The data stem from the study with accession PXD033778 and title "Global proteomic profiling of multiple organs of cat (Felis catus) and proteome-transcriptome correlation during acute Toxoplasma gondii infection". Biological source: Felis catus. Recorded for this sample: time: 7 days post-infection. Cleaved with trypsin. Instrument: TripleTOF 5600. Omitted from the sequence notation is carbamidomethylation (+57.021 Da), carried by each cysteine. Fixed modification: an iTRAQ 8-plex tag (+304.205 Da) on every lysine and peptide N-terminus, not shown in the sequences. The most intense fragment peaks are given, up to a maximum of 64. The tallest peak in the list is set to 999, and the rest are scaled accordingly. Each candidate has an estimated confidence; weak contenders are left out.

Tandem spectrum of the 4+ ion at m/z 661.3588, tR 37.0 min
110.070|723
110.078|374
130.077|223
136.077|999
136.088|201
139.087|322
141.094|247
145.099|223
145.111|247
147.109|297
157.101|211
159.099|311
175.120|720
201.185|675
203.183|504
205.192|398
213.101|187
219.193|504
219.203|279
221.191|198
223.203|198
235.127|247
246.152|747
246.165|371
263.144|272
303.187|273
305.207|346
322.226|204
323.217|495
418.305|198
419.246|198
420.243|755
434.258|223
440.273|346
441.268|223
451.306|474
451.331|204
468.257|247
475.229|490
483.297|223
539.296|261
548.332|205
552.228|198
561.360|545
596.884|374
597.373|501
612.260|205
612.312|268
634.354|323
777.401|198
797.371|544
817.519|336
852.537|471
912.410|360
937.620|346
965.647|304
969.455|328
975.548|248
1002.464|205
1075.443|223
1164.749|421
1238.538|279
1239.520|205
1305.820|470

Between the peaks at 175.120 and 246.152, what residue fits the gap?
The spacing comes out at 71.032. That corresponds to alanine (A), residue mass 71.037.

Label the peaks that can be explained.
110.070 is imm H; 136.077 is imm Y; 175.120 is y(1); 246.152 is y(2); 420.243 is b(1); 475.229 is y(4); 561.360 is b(5)++; 596.884 is b(6)++; 797.371 is y(7); 852.537 is b(2); 937.620 is a(3); 1075.443 is y(9); 1238.538 is y(10); 1305.820 is b(7)

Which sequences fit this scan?
DKLVGAIVYYDGQHNDAR
Reliability: 0.99
Next best: nothing close

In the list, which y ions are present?
y1, y2, y4, y7, y9 and y10.

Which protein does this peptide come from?
Glycerol-3-phosphate dehydrogenase, mitochondrial (GPD2, A0ABI7ZWU8), residues 247 to 264.

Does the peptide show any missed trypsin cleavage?
1, after K2.